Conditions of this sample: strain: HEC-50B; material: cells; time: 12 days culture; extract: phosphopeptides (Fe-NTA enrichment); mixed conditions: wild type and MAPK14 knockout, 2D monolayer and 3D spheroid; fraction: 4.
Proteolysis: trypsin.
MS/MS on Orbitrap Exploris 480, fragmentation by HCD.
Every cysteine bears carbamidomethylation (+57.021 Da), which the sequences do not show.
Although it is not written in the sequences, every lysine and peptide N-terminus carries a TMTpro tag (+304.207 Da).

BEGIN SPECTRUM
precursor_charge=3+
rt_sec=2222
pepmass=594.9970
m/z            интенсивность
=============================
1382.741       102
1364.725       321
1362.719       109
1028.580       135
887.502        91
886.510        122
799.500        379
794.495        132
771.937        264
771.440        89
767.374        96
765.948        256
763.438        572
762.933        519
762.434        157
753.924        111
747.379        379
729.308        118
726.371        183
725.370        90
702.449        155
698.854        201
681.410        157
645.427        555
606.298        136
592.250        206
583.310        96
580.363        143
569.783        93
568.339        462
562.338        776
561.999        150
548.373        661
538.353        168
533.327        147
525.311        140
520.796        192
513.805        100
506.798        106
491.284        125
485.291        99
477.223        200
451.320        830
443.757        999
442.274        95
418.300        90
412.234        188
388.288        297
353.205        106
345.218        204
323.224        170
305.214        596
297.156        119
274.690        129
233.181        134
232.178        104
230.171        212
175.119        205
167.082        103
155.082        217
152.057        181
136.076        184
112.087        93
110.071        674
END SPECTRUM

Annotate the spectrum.
451.32: y1; 548.37: y2; 274.69: y2 2+; 645.43: y3; 702.45: y4; 799.50: y5; 418.30: b1; 533.33: b2; 345.22: b3 2+; 569.78: b7 2+; 886.51: b5-H3PO4; 443.76: b5-H3PO4 2+; 520.80: b7-H3PO4 2+; 562.34: precursor-H3PO4 3+; 112.09: imm. R-NH3; 305.21: cleaved tag

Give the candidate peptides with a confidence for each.
LDRQS[Phospho]PGPPK
Confidence: 99%